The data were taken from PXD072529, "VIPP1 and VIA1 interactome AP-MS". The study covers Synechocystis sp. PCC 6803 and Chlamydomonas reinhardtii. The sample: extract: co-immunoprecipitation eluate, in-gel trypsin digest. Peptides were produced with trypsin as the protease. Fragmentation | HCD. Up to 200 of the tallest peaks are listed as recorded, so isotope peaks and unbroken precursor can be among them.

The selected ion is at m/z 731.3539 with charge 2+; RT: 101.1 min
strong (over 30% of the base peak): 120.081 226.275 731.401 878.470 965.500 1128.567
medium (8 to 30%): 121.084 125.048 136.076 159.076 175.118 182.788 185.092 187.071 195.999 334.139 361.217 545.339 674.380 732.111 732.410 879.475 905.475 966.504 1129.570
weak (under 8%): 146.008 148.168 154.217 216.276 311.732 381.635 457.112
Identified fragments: 175.12: y1 +R, 361.22: y3 +SV, 545.34: y5 +LA, 674.38: y6 +E, 878.47: y8 +FG, 965.50: y9 +S, 1128.57: y10 +Y, 187.07: b2 +DA, 334.14: b3 +F, 159.08: a2, 120.08: immonium F, 136.08: immonium Y, 121.08: immonium F iso1, 879.48: y8 iso1, 966.50: y9 iso1, 1129.57: y10 iso1
Rank 1: DAFYSFGELASVR
Match probability: 99%
Mass error: -0.2 ppm
Matched intensity: 61%
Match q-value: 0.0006
Source protein: Uncharacterized protein (CHLRE_02g075650v5, A0A2K3E050)
Position in protein: 250-262
Species: Chlamydomonas reinhardtii
Neutral mass: 1460.693 Da
Residues the ladder does not order: D1-A2, F6-G7, L9-A10, S11-V12